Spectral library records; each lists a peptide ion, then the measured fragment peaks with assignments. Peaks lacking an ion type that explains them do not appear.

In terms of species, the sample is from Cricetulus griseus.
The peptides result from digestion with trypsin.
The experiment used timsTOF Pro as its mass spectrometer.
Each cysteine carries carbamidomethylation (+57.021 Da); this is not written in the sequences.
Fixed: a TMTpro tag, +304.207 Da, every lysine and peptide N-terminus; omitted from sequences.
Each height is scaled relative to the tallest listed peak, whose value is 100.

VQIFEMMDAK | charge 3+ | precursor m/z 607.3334
120.0820	100	Imm-F
451.3150	20	y1
504.3470	10	a2
532.3350	23	b2
637.3760	20	y3
645.4280	20	b3
768.4140	7	y4
899.4620	16	y5
921.5300	10	b5
Assignment confidence: 0.98